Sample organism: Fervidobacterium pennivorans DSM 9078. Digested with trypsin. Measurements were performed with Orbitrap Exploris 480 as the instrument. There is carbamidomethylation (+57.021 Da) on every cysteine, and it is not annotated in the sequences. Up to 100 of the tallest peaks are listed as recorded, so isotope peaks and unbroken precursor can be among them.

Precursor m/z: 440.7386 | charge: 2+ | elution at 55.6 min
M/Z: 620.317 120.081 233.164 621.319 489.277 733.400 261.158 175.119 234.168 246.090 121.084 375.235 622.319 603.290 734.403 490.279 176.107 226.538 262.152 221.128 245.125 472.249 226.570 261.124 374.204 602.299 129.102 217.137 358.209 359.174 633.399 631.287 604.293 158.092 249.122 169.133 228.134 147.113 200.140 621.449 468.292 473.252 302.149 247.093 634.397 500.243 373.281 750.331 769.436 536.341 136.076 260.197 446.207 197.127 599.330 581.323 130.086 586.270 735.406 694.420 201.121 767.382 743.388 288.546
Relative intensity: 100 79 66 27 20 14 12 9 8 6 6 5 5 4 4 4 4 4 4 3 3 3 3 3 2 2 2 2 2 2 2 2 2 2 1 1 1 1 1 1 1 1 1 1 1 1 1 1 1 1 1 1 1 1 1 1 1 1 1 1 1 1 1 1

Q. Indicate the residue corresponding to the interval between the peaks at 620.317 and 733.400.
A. With a residue mass of 113.084, leucine or isoleucine (L/I) matches the gap of 113.083.

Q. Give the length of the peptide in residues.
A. The peptide has 7 residues.

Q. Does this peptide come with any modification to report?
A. None to report.

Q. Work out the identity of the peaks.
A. y1 +R at 175.119, y2 +S at 262.152, y3 +L at 375.235, y4 +N at 489.277, y5 +M at 620.317, y6 +I at 733.400, b2 +FI at 261.158, y1-NH3 at 158.092, y2-NH3 at 245.125, y3-NH3 at 358.209, y4-NH3 at 472.249, y5-NH3 at 603.290, y5-NH3(2+) at 302.149, b5-NH3 at 602.299, a2 at 233.164, int NL-CO at 200.140, int LS at 201.121, int NL at 228.134, int MN at 246.090, int IMN at 359.174, int MNLS at 446.207, F immonium at 120.081, F immonium iso1 at 121.084, a2 iso1 at 234.168, int MN iso1 at 247.093, y4-NH3 iso1 at 473.252, y4 iso1 at 490.279, y5-NH3 iso1 at 604.293, y5 iso1 at 621.319, y5 iso2 at 622.319, y6 iso1 at 734.403, y6 iso2 at 735.406

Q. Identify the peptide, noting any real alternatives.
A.
1. FIMNLSR [99%]

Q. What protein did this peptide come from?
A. Alanine--tRNA ligase (alaS, H9U9P0), residues 360 to 366.

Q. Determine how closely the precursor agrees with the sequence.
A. Calculated m/z 440.7391 implies an error of -1.1 ppm.

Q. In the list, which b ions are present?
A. b2.